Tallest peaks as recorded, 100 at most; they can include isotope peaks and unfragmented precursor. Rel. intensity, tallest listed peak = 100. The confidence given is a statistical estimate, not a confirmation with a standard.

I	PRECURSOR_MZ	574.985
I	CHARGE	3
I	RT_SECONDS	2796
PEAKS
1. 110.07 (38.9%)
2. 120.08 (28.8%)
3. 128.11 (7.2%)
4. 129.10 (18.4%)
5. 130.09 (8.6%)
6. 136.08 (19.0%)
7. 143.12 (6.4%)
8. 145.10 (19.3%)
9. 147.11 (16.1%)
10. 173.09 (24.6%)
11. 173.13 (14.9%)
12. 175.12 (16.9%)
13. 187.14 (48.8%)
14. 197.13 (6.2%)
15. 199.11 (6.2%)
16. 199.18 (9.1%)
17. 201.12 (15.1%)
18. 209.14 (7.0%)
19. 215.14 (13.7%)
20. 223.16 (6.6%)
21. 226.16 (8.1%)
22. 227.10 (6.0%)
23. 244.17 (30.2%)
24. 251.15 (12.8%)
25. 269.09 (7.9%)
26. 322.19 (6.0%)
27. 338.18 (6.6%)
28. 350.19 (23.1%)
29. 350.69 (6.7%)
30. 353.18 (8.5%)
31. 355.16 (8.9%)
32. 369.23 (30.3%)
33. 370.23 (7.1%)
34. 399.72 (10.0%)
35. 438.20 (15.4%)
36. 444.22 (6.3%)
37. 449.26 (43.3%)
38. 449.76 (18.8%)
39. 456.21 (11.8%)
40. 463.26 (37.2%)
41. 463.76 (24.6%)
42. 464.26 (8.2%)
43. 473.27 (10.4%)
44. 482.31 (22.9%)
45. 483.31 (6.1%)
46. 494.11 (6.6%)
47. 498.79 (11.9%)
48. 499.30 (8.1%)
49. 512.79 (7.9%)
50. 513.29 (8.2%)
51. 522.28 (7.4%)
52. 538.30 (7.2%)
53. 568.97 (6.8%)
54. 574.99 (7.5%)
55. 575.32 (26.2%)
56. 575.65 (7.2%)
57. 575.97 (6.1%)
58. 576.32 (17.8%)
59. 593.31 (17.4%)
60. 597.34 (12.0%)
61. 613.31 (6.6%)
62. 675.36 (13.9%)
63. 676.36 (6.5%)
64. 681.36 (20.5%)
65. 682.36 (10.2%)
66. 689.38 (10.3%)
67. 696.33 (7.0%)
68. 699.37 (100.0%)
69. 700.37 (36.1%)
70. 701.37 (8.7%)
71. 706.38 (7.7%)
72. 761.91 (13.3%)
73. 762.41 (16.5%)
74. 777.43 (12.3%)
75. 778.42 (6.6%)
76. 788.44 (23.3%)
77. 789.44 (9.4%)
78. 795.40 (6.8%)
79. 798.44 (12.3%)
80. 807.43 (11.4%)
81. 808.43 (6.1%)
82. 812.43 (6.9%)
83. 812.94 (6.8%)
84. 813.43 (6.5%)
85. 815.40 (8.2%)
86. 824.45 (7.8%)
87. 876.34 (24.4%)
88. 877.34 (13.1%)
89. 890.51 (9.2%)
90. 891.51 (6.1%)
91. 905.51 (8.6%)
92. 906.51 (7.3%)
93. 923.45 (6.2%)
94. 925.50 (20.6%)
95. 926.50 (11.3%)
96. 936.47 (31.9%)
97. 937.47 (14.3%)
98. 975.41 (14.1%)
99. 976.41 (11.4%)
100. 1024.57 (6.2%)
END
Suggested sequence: VTSHIHLHVPEGATPK
Certainty: very strong, 99%
Formula: C77H123N23O22; Calculated mass: 1721.9213 Da; Backbone bonds with an ion: 10 of 15; Protein match: Lon protease homolog, mitochondrial (LONP1, P36776); Position in protein: 836-851; Residues whose order the peaks leave open: S3-I5, P10-E11, G12-T14
Assignments:
| m/z | ion |
|---|---|
| 110.07 | immonium H |
| 129.10 | y1-18 |
| 130.09 | y1-17 |
| 145.10 | internal-AT-28 |
| 147.11 | y1 |
| 173.09 | internal-AT |
| 173.13 | a2 |
| 197.13 | internal-VP |
| 199.11 | internal-TP |
| 201.12 | b2 |
| 223.16 | internal-HI-28 |
| 226.16 | y2-18 |
| 227.10 | internal-PE |
| 244.17 | y2 |
| 251.15 | internal-HI |
| 338.18 | b6^2+ |
| 350.19 | y7^2+ |
| 350.69 | y7^2+ iso1 |
| 355.16 | internal-PEGA |
| 399.72 | y8^2+ |
| 456.21 | internal-PEGAT |
| 463.26 | b8^2+ |
| 463.76 | b8^2+ iso1 |
| 464.26 | b8^2+ iso2 |
| 473.27 | y5 |
| 512.79 | b9^2+ |
| 513.29 | b9^2+ iso1 |
| 538.30 | b5 |
| 568.97 | parent-18^3+ |
| 574.99 | parent^3+ |
| 675.36 | b6 |
| 676.36 | b6 iso1 |
| 681.36 | y7-18 |
| 699.37 | y7 |
| 700.37 | y7 iso1 |
| 761.91 | y14^2+ |
| 762.41 | y14^2+ iso1 |
| 788.44 | b7 |
| 798.44 | y8 |
| 812.43 | y15^2+ |
| 925.50 | b8 |
| 926.50 | b8 iso1 |
| 1024.57 | b9 |

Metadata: Source species: Homo sapiens. Fragmentation used: HCD.